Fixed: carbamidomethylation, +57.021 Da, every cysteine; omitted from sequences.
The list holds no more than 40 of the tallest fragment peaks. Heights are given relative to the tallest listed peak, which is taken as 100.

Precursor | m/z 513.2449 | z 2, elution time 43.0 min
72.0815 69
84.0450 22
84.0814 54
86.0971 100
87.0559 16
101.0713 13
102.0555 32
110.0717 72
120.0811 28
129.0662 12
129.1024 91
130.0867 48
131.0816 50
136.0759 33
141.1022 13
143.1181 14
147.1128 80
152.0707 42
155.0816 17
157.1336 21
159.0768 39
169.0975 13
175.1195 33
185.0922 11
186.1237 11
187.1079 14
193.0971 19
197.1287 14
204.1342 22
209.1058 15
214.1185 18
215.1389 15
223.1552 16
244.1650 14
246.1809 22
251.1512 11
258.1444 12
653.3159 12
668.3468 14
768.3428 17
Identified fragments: 72.0815 immonium V, 84.0450 immonium E-H2O, 84.0814 immonium K-NH3, 102.0555 immonium E, 129.1024 y1-H2O, 130.0867 y1-NH3, 131.0816 a2, 136.0759 immonium Y, 147.1128 y1, 159.0768 b2, 246.1809 y2, 258.1444 b3, 653.3159 y5, 768.3428 y6
Best candidate: SAVDYEDVK, 99%
PTMs: none; Formula: C44H68N10O18; Error: +3.8 ppm; Share of listed intensity explained: 50%; Bond coverage: 5 of 8; Protein: Vacuolar protein sorting-associated protein VTA1 homolog (CELE_T23G11.7, O45812); Protein positions: 288-296; Observed mass: 1024.475 Da; Termini: one end was not made by the enzyme

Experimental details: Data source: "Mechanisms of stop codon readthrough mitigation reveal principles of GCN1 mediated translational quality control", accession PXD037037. Species in the dataset: Caenorhabditis elegans and Homo sapiens. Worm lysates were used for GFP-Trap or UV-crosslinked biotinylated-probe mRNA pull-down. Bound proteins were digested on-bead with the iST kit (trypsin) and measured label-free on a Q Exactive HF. Enzymatic digestion was performed using trypsin. The instrument in this experiment was Q Exactive HF; ions were fragmented by HCD.